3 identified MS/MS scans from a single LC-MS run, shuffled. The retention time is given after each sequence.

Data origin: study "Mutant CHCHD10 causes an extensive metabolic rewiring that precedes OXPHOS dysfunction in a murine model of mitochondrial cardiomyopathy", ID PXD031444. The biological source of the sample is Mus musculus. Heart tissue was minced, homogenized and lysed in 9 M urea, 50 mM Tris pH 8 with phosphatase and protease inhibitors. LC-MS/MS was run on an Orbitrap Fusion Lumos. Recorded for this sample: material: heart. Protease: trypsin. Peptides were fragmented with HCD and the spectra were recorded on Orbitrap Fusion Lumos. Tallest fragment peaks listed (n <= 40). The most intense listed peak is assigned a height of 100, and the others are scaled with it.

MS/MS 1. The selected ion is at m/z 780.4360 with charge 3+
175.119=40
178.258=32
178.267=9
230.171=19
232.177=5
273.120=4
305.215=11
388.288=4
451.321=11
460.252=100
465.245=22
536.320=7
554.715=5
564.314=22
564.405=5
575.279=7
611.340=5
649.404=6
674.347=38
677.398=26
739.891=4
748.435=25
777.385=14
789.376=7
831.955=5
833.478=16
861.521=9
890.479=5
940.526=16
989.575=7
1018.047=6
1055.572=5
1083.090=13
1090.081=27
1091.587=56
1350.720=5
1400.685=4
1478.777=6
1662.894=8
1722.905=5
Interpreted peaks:
m/z 460.25: y4
m/z 175.12: y1
m/z 674.35: y6
m/z 677.40: b3
m/z 748.44: b4
m/z 564.31: b2
m/z 465.25: b1
m/z 833.48: b9(2+)
m/z 940.53: b11(2+)
m/z 1083.09: b14(2+)
m/z 305.22: cleaved tag
m/z 861.52: b5
m/z 1662.89: y12
m/z 989.58: b6
m/z 789.38: y7
m/z 536.32: a2
m/z 575.28: y5
m/z 1478.78: y10
m/z 649.40: a3
m/z 1350.72: y9
m/z 611.34: y8(2+)
m/z 831.96: y12(2+)
m/z 739.89: y10(2+)
m/z 273.12: y2-17
Peptide candidates:
1. [TMTpro]-C[Carbamidomethyl]VIALQEK[TMTpro]DVDGLDR, 99%
RT (min): 59.6

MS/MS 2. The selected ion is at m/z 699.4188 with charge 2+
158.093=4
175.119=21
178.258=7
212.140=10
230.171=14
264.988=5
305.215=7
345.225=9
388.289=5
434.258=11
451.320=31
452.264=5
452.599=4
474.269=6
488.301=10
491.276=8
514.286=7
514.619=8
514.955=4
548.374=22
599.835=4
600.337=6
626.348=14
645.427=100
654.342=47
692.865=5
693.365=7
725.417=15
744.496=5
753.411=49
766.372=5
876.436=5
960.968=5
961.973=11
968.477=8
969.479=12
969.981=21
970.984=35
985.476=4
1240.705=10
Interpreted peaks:
m/z 645.43: y3
m/z 753.41: b4
m/z 654.34: b3
m/z 451.32: y1
m/z 548.37: y2
m/z 725.42: a4
m/z 626.35: a3
m/z 434.26: b1
m/z 491.28: b2
m/z 305.22: cleaved tag
m/z 744.50: y4
Peptide candidates:
1. [TMTpro]-EGYVPPK[TMTpro], 99%
RT (min): 34.9

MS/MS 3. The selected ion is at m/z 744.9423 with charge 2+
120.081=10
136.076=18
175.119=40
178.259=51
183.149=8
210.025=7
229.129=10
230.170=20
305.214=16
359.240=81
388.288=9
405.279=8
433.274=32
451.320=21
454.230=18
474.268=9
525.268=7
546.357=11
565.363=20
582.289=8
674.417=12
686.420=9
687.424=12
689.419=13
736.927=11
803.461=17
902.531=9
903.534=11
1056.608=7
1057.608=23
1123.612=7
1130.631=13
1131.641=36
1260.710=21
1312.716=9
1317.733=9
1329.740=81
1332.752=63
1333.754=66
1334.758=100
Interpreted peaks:
m/z 359.24: y3
m/z 175.12: y1
m/z 433.27: b1
m/z 803.46: b4
m/z 305.21: cleaved tag
m/z 1130.63: b7
m/z 674.42: b3
m/z 546.36: b2
m/z 229.13: y2-17
m/z 474.27: y4
m/z 902.53: b5
m/z 686.42: y6
m/z 405.28: a1
m/z 1056.61: y9
Peptide candidates:
1. [TMTpro]-QLQEVLDIAR, 99%
RT (min): 75.8